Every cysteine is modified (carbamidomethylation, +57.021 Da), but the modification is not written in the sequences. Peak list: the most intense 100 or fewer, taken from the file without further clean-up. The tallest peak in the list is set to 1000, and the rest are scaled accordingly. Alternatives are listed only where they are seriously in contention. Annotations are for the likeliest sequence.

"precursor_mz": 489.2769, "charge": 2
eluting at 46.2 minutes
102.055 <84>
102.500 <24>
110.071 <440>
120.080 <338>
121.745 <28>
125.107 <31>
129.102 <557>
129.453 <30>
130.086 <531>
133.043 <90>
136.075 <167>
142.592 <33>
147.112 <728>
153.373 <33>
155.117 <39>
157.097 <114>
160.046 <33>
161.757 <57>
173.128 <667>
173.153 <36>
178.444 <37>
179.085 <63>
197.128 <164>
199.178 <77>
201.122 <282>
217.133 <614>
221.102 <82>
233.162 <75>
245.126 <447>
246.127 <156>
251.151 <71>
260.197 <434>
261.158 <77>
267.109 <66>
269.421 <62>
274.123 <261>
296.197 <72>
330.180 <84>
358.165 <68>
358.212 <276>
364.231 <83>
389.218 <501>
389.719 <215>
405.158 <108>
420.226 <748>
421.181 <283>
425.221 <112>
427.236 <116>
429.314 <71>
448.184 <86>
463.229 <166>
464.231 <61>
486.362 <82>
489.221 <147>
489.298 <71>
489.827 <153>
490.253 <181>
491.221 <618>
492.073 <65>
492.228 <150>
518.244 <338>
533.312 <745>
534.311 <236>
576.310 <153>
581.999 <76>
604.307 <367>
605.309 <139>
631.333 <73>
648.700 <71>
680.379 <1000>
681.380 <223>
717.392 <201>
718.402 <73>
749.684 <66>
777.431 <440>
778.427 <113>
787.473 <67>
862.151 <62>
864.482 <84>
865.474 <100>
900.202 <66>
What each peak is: 147.112 [y1 +K]; 260.197 [y2 +L]; 420.226 [y3 +C]; 533.312 [y4 +L]; 680.379 [y5 +F]; 777.431 [y6 +P]; 389.218 [y6++]; 201.122 [b2 +IS]; 129.102 [y1-H2O]; 130.086 [y1-NH3]; 427.236 [b4-H2O]; 173.128 [a2]; 217.133 [int(PF-CO)]; 233.162 [int(FL-CO)]; 245.126 [int(PF)]; 246.127 [int(LC-CO)]; 261.158 [int(FL)]; 274.123 [int(LC)]; 358.212 [int(PFL)]; 518.244 [int(PFLC)]; 120.080 [imm(F)]; 133.043 [imm(C(cam))]; 389.719 [y6++ M+1]; 534.311 [y4 M+1]; 681.380 [y5 M+1]
Top hit: ISPFLCLK (high, 99%)
Monoisotopic mass: 976.5416 Da
Cleavages seen: 6 of 7
Neutral mass: 976.539 Da
Order not fixed by the main ion series: I1-S2

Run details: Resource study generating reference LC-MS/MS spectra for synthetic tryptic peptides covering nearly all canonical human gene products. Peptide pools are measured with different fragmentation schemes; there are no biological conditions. Fragmentation technique: HCD. The peptides are synthetic standards.